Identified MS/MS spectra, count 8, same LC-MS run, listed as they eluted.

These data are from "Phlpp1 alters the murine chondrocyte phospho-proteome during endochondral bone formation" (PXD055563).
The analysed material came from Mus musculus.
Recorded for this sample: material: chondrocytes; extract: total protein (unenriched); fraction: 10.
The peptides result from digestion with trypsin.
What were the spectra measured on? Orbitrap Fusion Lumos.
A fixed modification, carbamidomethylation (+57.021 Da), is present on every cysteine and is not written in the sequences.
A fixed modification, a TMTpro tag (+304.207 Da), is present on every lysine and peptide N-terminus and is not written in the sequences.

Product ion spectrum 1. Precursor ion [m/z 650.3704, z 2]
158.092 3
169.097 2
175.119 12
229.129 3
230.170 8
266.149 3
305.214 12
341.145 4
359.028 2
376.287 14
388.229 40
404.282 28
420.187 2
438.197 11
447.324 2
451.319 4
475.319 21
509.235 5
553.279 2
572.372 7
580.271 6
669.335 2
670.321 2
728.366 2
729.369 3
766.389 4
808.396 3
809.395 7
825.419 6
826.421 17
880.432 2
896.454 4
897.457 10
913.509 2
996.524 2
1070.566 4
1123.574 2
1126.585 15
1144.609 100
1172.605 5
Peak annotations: 175.12: y1, 388.23: y4, 728.37: y8, 825.42: y9, 896.45: y10, 404.28: b1, 475.32: b2, 572.37: b3, 158.09: y1-NH3, 229.13: y2-NH3, 808.40: y9-NH3, 376.29: a1, 447.32: a2, 266.15: APP internal, 341.15: PAGD internal, 438.20: PPAGD internal, 509.24: PPAGDA internal, 305.21: intact tag
Match: VAPPAGDAAAR
Estimated probability: 0.99
Measured neutral mass: 1298.726 Da

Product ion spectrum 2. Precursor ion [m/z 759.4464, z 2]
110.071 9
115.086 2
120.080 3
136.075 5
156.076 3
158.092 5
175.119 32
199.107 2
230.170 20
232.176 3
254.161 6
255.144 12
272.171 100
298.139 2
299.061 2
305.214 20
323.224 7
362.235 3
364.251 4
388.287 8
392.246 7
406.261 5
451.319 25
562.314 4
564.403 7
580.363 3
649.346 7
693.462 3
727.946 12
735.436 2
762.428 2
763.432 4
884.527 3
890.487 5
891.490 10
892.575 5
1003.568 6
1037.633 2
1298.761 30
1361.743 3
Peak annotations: 451.32: y1, 564.40: y2, 892.58: y5, 392.25: b1, 562.31: b3-CH4SO, 649.35: b4-CH4SO, 762.43: b5-CH4SO, 890.49: b6-CH4SO, 1003.57: b7-CH4SO, 364.25: a1, 305.21: intact tag
Match: SM(ox)SSLQIK
Estimated probability: 0.90
Measured neutral mass: 1516.878 Da

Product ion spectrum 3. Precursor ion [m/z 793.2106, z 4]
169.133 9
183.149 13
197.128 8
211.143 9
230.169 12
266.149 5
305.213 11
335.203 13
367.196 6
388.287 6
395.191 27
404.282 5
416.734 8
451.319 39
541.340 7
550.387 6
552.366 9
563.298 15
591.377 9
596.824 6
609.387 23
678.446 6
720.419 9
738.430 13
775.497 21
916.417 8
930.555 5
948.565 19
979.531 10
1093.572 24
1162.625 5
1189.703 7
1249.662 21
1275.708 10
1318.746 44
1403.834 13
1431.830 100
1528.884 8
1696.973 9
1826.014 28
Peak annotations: 451.32: y1, 552.37: y2, 609.39: y3, 738.43: y4, 948.57: y6, 563.30: b2, 1189.70: b5, 1318.75: b6, 1431.83: b7, 1528.88: b8, 1696.97: b10, 1826.01: b11, 591.38: y3-H2O, 720.42: y4-H2O, 930.56: y6-H2O, 1403.83: a7, 169.13: PV-CO internal, 183.15: LP-CO internal, 197.13: PV internal, 211.14: LP internal, 266.15: PPA internal, 395.19: PPAE internal, 305.21: intact tag
Match: EEPPKELPPAEPVLSPLEGTK
Estimated probability: 0.99
Measured neutral mass: 3168.813 Da

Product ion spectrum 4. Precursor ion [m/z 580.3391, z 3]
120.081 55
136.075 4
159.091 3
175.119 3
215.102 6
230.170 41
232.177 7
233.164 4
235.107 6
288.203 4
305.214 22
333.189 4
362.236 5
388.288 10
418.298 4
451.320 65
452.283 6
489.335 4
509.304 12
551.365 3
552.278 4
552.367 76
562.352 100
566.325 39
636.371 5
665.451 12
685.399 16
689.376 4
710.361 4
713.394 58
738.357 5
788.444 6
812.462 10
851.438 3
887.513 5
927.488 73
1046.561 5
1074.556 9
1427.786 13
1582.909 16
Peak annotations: 451.32: y1, 552.37: y2, 665.45: y3, 362.24: b1, 509.30: b2, 566.33: b3, 713.39: b4, 812.46: b5, 927.49: b6, 1074.56: b7, 685.40: a4, 1046.56: a7, 215.10: VD internal, 120.08: immonium F, 305.21: intact tag
Match: GFGFVDFITK
Estimated probability: 0.99
Measured neutral mass: 1737.995 Da

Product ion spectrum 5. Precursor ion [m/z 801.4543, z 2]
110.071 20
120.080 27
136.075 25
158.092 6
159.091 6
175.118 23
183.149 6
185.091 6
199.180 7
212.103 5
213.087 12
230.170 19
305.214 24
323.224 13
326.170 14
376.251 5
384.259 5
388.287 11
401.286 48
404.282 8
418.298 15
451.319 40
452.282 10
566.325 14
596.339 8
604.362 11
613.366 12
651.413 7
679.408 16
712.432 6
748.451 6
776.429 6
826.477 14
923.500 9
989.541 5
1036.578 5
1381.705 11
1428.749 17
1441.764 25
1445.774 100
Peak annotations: 175.12: y1, 401.29: y3, 613.37: y5, 776.43: y6, 923.50: y7, 1036.58: y8, 452.28: b1, 566.33: b2, 679.41: b3, 826.48: b4, 989.54: b5, 158.09: y1-NH3, 384.26: y3-NH3, 596.34: y5-NH3, 651.41: a3, 326.17: PDL internal, 120.08: immonium F, 136.08: immonium Y, 305.21: intact tag
Match: FNIFYPDLIR
Estimated probability: 0.99
Measured neutral mass: 1600.894 Da

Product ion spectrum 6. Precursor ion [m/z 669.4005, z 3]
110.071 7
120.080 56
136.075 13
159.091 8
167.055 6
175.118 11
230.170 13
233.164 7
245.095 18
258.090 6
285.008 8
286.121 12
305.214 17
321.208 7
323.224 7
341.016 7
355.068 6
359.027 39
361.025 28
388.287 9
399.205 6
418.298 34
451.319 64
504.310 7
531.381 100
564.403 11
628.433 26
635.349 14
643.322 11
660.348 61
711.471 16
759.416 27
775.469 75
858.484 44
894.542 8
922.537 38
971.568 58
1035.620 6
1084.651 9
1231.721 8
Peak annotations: 175.12: y1, 660.35: y6, 759.42: y7, 858.48: y8, 971.57: y9, 1084.65: y10, 1231.72: y11, 418.30: b1, 531.38: b2, 628.43: b3, 775.47: b4, 922.54: b5, 1035.62: b6, 643.32: y6-NH3, 711.47: b4-CH4SO, 894.54: a5, 245.10: PM(ox) internal, 286.12: PGM internal, 399.21: PGMI internal, 120.08: immonium F, 305.21: intact tag
Match: LLPM(ox)FIIVVPGMISR
Estimated probability: 0.99
Measured neutral mass: 2005.180 Da

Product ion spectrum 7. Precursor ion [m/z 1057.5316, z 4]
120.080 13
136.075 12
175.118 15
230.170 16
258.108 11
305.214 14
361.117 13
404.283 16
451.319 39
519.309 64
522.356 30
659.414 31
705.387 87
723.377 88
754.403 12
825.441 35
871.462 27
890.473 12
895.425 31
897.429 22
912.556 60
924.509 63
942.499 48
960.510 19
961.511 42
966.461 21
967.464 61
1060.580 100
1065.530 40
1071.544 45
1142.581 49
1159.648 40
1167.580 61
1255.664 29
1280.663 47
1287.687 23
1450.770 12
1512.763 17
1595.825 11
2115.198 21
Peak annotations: 451.32: y1, 522.36: y2, 659.41: y3, 754.40: b4, 825.44: b5, 924.51: b6, 1071.54: b7, 1142.58: b8, 1255.66: b9, 1512.76: b11, 361.12: EAC internal, 120.08: immonium F, 136.08: immonium Y, 305.21: intact tag
Match: FQSSAVM(ox)ALQEACESYLVGLFEDTNLCAIHAK
Estimated probability: 0.90
Measured neutral mass: 4226.097 Da

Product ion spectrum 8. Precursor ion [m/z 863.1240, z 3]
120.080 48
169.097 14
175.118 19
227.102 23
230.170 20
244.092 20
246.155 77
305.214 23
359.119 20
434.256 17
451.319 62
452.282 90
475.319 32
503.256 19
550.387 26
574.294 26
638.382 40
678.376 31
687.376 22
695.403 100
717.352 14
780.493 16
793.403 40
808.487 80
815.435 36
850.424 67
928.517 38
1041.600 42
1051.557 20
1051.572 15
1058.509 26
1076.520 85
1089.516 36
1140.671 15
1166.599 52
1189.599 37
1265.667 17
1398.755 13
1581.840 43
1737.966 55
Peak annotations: 175.12: y1, 246.16: y2, 503.26: y5, 574.29: y6, 687.38: y7, 815.44: y8, 928.52: y9, 1041.60: y10, 1140.67: y11, 1398.76: y13, 452.28: b1, 678.38: b3, 793.40: b4, 850.42: b5, 1076.52: b7, 1189.60: b8, 1058.51: b7-H2O, 227.10: PE internal, 120.08: immonium F, 305.21: intact tag
Match: FPEDGPELEEVLIQLAAADAR
Estimated probability: 0.99
Measured neutral mass: 2586.350 Da